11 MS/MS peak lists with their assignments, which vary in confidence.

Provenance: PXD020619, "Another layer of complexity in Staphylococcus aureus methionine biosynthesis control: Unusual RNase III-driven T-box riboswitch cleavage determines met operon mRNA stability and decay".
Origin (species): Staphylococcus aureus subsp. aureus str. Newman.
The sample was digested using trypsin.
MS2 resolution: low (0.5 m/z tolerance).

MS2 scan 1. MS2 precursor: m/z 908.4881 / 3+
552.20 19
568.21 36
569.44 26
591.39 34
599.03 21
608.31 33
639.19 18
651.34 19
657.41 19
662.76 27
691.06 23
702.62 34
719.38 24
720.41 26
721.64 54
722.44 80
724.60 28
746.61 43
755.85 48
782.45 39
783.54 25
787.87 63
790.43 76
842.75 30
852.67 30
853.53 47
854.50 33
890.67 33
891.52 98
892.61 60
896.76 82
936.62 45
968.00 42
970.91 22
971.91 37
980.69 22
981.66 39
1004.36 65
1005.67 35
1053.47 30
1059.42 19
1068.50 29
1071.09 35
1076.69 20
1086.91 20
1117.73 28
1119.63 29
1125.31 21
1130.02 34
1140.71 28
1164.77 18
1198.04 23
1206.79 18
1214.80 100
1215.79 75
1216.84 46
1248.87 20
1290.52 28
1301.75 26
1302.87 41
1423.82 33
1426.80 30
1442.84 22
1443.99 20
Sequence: GKQILELAPEELTSPLLTAQWEEK
Posterior probability: 0.90
Formula: C123H199N29O40 | Calculated mass: 2722.4429 Da | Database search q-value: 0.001 | Species: Staphylococcus aureus | Order not fixed by the main ion series: G1-L7, P9-T13, W21-K24
Peak assignments: 591.39 y4; 651.34 b6-18 or y11^2; 719.38 y5; 755.85 b14^2; 782.45 b7; 783.54 b7 M+1; 790.43 y6; 853.53 b8; 854.50 b8 M+1; 891.52 y7; 892.61 y7 M+1; 968.00 b18^2; 971.91 y17^2; 1004.36 y8; 1117.73 y9; 1214.80 y10; 1215.79 y10 M+1; 1301.75 y11

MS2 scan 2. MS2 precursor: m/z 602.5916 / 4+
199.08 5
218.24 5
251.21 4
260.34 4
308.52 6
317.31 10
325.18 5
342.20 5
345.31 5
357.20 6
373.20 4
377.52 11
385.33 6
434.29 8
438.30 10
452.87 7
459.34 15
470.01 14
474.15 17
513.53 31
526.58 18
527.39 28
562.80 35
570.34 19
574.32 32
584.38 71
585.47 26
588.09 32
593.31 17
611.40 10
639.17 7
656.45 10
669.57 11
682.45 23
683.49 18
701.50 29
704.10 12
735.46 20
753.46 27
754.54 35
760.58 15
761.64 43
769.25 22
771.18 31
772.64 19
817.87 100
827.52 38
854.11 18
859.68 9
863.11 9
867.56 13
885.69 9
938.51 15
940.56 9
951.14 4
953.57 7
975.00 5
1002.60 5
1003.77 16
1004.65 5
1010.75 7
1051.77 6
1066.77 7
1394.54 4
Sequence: VVQDQIALAINEEVLALEAAGIK
Posterior probability: 0.99
Formula: C107H183N27O35 | Calculated mass: 2406.3370 Da | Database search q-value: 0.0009 | Species: Staphylococcus aureus | Order not fixed by the main ion series: Q3-Q5, N11-V14, L17-E18, I22-K23
Peak assignments: 199.08 b2; 260.34 y2; 317.31 y3; 459.34 y5; 470.01 b9^2; 526.58 b10^2; 570.34 b5; 574.32 b11-18^2; 639.17 b12-18^2; 701.50 y7; 735.46 y14^2; 754.54 b7; 771.18 y15^2; 772.64 y8; 827.52 y16^2; 854.11 b16^2 or y17-18^2; 863.11 y17^2; 867.56 b8; 885.69 y9; 938.51 b9; 1010.75 b19^2; 1051.77 b10

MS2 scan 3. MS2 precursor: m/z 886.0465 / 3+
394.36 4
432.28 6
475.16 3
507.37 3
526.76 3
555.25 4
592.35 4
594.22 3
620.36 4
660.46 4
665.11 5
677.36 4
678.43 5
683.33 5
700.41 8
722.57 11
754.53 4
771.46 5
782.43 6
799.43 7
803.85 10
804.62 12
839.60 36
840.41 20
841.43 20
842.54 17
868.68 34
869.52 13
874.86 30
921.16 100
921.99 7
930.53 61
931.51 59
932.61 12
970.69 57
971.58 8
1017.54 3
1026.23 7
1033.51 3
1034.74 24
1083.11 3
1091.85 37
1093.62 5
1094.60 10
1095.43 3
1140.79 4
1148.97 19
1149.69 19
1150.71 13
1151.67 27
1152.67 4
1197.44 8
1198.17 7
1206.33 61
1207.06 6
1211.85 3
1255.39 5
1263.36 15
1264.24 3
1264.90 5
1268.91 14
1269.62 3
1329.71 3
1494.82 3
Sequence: MNNDNQVYAYDFEGERYDVGEK
Posterior probability: 0.99
Formula: C114H162N30O42S | Calculated mass: 2655.1184 Da | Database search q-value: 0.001 | Species: Staphylococcus aureus | Order not fixed by the main ion series: D11-E13, G14-D18, V19-K22
Peak assignments: 432.28 y4; 475.16 b4; 526.76 y9^2; 722.57 y12^2; 803.85 y13^2; 839.60 y14^2; 921.16 y15^2; 970.69 y16^2; 1034.74 y17^2; 1091.85 y18^2; 1148.97 y19^2; 1197.44 y20-18^2 or y20-17^2; 1206.33 y20^2; 1263.36 y21^2

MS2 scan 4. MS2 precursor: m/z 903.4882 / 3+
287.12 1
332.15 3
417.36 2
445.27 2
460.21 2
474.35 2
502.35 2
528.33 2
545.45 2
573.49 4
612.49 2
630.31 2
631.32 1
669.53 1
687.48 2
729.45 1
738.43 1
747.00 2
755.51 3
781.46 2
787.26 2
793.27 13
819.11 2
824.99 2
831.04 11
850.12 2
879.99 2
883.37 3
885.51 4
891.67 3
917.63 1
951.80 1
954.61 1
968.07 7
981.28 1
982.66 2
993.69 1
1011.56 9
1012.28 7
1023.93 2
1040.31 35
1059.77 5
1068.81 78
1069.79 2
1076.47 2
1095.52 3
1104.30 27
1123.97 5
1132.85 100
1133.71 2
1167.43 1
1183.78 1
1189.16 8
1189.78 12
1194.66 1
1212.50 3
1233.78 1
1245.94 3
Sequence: AFLLGAGGSTDLINAIELASQYDKLK
Posterior probability: 0.90
Formula: C122H198N30O39 | Calculated mass: 2707.4432 Da | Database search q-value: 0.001 | Species: Staphylococcus aureus | Order not fixed by the main ion series: T10-K26
Peak assignments: 332.15 b3; 573.49 b6; 630.31 b7; 631.32 b7 M+1; 687.48 b8; 755.51 y22^3; 793.27 y23^3; 831.04 y24^3; 879.99 y25^3; 968.07 y17^2; 1011.56 y18^2; 1040.31 y19^2; 1059.77 y20-18^2; 1068.81 y20^2; 1104.30 y21^2; 1132.85 y22^2; 1189.16 y23^2; 1245.94 y24^2

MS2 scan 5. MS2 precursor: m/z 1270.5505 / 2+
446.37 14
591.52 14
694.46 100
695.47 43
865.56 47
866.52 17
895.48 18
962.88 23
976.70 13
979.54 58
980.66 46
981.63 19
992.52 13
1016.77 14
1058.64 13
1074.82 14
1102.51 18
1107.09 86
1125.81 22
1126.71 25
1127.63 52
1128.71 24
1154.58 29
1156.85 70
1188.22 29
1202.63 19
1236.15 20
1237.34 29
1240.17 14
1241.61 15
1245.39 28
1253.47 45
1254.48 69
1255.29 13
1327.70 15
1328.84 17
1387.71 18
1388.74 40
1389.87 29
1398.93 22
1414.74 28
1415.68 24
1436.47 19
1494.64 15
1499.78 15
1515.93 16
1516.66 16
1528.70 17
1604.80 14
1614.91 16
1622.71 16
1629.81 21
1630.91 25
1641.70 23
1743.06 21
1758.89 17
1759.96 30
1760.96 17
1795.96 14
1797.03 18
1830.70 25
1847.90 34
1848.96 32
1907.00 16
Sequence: MNFNQFENQNFFNGNPSDTFK
Posterior probability: 0.90
Formula: C113H154N30O36S | Calculated mass: 2539.0863 Da | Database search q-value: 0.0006 | Order not fixed by the main ion series: M1-F3, N4-F6, N10-F11, G14-N15, P16-K21
Peak assignments: 694.46 y6; 695.47 y6 M+1; 865.56 y8; 866.52 y8 M+1; 979.54 y9; 980.66 y9 M+1; 1074.82 y18^2; 1126.71 y10; 1387.71 y12; 1414.74 b11; 1415.68 b11 M+1; 1515.93 y13; 1629.81 y14; 1630.91 y14 M+1; 1758.89 y15

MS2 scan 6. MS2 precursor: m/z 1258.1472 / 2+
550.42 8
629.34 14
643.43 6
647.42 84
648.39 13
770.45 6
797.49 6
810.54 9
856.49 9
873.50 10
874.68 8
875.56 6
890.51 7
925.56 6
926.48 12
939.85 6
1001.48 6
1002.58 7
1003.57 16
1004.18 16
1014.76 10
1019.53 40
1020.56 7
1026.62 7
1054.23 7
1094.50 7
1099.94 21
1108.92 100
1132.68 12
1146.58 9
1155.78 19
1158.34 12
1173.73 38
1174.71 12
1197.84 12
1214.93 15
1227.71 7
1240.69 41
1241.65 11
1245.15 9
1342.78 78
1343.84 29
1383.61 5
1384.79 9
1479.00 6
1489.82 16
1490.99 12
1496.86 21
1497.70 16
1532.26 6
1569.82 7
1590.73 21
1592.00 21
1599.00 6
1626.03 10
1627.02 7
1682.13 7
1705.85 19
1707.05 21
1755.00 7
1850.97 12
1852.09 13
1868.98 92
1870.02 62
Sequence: ISVPIHYDTFPLIEQDPQQFK
Posterior probability: 0.99
Formula: C118H175N27O34 | Calculated mass: 2514.2795 Da | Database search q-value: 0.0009 | Species: Staphylococcus aureus | Order not fixed by the main ion series: I1-S2, P4-I5, P11-L12, Q15-P17, Q18-K21
Peak assignments: 550.42 y4; 629.34 y5-18 or b6-18; 647.42 y5 or b6; 810.54 b7; 873.50 y7-17; 890.51 y7; 925.56 b8; 1001.48 y8-18; 1002.58 y8-17; 1003.57 y16^2; 1019.53 y8; 1020.56 y8 M+1; 1026.62 b9; 1108.92 y18^2; 1132.68 y9; 1158.34 y19^2; 1173.73 b10; 1174.71 b10 M+1; 1227.71 y10-18; 1342.78 y11; 1343.84 y11 M+1; 1479.00 b13-18; 1489.82 y12; 1490.99 y12 M+1; 1496.86 b13; 1497.70 b13 M+1; 1590.73 y13; 1626.03 b14; 1627.02 b14 M+1; 1705.85 y14; 1850.97 b16-18 or y15-18; 1868.98 y15; 1870.02 y15 M+1

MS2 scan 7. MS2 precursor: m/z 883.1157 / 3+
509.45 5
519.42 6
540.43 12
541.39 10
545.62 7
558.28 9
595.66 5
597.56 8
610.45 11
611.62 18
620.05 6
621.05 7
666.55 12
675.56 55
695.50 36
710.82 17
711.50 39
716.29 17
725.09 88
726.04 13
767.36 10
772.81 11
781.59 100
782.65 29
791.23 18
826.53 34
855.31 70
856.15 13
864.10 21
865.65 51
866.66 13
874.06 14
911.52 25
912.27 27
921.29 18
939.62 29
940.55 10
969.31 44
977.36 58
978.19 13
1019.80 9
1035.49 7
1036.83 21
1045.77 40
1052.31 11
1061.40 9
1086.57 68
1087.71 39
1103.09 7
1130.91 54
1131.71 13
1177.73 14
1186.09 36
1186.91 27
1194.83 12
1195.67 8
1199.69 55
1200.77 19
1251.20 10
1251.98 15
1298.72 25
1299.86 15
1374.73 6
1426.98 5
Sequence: MKQGIHPEYHQVIFLDTTTNFK
Posterior probability: 0.99
Formula: C121H183N31O34S | Calculated mass: 2646.3264 Da | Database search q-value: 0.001 | Species: Staphylococcus aureus | Order not fixed by the main ion series: M1-K2, G4-I5, P7-E8, Y9-H10, T19-N20
Peak assignments: 509.45 y4; 540.43 b5-18; 558.28 b5; 610.45 y5; 611.62 b10^2; 666.55 b11-18^2; 675.56 b11^2; 695.50 b6; 711.50 y6; 725.09 b12^2; 781.59 b13^2; 826.53 y7; 855.31 b14^2; 864.10 y14^2; 911.52 b15^2; 939.62 y8; 940.55 y8 M+1; 969.31 b16^2; 977.36 y16^2; 1019.80 b17^2; 1036.83 y17-18^2; 1045.77 y17^2; 1086.57 y9; 1087.71 y9 M+1; 1130.91 y19^2; 1177.73 b20^2; 1194.83 y20^2; 1199.69 y10; 1200.77 y10 M+1; 1251.20 b21^2; 1298.72 y11; 1299.86 y11 M+1; 1426.98 y12

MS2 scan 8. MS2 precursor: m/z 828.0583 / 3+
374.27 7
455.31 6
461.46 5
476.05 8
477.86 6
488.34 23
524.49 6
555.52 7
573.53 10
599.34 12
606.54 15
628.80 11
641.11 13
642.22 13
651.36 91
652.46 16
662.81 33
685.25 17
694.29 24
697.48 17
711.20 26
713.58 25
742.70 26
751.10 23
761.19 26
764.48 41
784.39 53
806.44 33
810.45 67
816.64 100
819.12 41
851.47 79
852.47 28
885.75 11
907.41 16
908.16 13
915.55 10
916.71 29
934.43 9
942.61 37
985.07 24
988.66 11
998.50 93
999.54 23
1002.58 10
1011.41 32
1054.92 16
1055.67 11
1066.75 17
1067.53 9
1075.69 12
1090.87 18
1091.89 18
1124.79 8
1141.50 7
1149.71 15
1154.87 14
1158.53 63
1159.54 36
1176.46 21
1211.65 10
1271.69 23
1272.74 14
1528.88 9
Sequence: MSDQHNLKEQLC[Carbamidomethyl]FSLYNAQR
Posterior probability: 0.99
Formula: C105H164N32O34S2 | Calculated mass: 2481.1529 Da | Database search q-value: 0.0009 | Species: Staphylococcus aureus | Order not fixed by the main ion series: S2-Q4, L7-K8, E9-Q10
Peak assignments: 374.27 y3; 477.86 b8^2; 488.34 y4; 599.34 b5; 606.54 b10^2; 628.80 y15^3; 651.36 y5; 652.46 y5 M+1; 662.81 b11^2; 764.48 y6; 784.39 y19^3; 816.64 b13^2; 851.47 y7; 852.47 y7 M+1; 885.75 y14^2; 907.41 b15-18^2; 916.71 b15^2; 942.61 y15^2; 998.50 y8; 999.54 y8 M+1; 1011.41 y16^2; 1054.92 b17^2; 1090.87 b18^2; 1141.50 y9-17; 1154.87 b19^2; 1158.53 y9; 1159.54 y9 M+1; 1176.46 y19^2; 1211.65 b10; 1271.69 y10; 1272.74 y10 M+1; 1528.88 y12

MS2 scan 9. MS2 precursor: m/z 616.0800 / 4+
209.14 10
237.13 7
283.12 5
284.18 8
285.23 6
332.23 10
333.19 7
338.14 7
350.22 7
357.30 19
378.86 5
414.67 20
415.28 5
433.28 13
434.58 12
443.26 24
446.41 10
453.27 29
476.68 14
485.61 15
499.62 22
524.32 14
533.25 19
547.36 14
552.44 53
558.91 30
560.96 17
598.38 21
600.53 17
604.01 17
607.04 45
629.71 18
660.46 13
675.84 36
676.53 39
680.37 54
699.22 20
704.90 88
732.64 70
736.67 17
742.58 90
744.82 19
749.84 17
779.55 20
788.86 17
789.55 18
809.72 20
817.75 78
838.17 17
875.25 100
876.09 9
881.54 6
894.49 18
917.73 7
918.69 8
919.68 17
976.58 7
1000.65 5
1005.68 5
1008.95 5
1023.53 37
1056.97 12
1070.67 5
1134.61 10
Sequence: HVIPEHDGLITEVLREPGFFR
Posterior probability: 0.99
Formula: C113H173N31O31 | Calculated mass: 2460.2914 Da | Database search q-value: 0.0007 | Species: Staphylococcus aureus | Order not fixed by the main ion series: H1-V2, P4-E5, V13-F19, F20-R21
Peak assignments: 209.14 a2; 237.13 b2; 332.23 b3-18; 350.22 b3; 357.30 b6^2; 414.67 b7^2; 443.26 b8^2; 547.36 b10-18^2; 560.96 y9^2; 607.04 b11^2; 629.71 y16^3; 675.84 y11^2; 704.90 y18^3; 732.64 y12^2; 742.58 y19^3; 788.86 y13^2; 817.75 y14^2; 875.25 y15^2; 1056.97 y18^2; 1070.67 b19^2

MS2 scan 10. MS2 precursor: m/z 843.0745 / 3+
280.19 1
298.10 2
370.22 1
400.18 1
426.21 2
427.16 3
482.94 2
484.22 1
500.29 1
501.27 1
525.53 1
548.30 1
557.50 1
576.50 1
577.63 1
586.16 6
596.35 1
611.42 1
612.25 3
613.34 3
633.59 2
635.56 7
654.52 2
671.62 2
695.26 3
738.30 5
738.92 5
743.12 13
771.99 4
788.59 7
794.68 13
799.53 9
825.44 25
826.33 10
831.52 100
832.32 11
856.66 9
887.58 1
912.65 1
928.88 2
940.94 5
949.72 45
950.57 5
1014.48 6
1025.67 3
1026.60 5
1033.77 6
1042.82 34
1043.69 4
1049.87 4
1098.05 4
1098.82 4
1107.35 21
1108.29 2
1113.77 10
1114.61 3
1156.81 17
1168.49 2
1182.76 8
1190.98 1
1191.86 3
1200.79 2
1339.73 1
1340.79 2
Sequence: QSVEGEWNLSQVGNHAHELQHK
Posterior probability: 0.99
Formula: C108H163N35O36 | Calculated mass: 2526.2000 Da | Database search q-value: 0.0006 | Species: Staphylococcus aureus | Order not fixed by the main ion series: Q1-S2, G5-E6, S10-Q11, V12-H17, E18-K22
Peak assignments: 426.21 b4-18; 427.16 b4-17; 612.25 b6-18; 633.59 y16^3; 635.56 y11^2; 654.52 y5; 743.12 y13^2; 794.68 b21^3 or y21-18^3; 799.53 y14^2; 856.66 y15^2; 949.72 y16^2; 1026.60 b9-17; 1042.82 y18^2; 1098.05 y19-18^2; 1107.35 y19^2; 1113.77 b20-18^2 or y9; 1156.81 y20^2

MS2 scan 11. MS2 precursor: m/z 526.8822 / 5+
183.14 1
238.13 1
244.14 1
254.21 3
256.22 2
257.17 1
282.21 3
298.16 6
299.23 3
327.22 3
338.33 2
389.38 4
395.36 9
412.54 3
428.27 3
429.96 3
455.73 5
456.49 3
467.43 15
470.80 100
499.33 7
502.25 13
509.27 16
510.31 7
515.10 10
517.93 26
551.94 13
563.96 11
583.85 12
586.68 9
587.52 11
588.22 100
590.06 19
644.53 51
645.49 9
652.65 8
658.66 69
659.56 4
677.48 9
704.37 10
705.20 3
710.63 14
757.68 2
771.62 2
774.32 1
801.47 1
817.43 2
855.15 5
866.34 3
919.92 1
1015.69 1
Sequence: KLQEDRMSDVINVTDIDRIEIK
Posterior probability: 0.55
Also possible: LVNIDHQLLRDTEIGYYIETPK (0.15)
Peak assignments under the best match: 389.38 y3; 499.33 b4; 502.25 y4; 551.94 y9^2; 710.63 b18^3